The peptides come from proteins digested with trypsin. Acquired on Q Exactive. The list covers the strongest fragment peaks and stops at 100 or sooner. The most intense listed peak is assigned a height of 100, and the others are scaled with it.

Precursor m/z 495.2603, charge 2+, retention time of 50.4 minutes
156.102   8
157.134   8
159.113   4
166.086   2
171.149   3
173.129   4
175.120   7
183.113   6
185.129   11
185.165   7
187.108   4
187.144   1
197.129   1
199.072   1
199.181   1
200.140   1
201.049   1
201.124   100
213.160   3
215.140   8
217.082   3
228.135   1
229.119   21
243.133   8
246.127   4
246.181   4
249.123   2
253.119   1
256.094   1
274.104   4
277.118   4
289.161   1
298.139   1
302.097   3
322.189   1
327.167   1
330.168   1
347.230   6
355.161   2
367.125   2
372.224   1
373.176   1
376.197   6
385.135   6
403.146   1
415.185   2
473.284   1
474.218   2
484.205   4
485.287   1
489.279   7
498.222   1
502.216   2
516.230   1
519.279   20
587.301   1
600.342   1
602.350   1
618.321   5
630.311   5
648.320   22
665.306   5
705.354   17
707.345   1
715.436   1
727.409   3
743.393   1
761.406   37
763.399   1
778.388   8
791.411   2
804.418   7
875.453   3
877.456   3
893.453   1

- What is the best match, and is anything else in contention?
  DILEGDTVK
Estimated confidence: 98%

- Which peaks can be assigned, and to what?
  199.072 = internal DT-H2O, 201.124 = a(2), 215.140 = internal LE-CO, 217.082 = internal DT, 229.119 = b(2), 243.133 = internal LE, 246.181 = y(2), 256.094 = internal GDT-H2O, 274.104 = internal GDT, 302.097 = internal EGD, 347.230 = y(3), 403.146 = internal EGDT, 415.185 = internal LEGD, 519.279 = y(5), 630.311 = y(6)-H2O, 648.320 = y(6), 743.393 = y(7)-H2O, 761.406 = y(7)
Probably mixed in: LAVSELSGGR, 2+, precursor 494.77. Ions: 175.120 = y(1), 185.129 = b(2), 289.161 = y(3), 376.197 = y(4), 489.279 = y(5), 618.321 = y(6), 705.354 = y(7), 804.418 = y(8)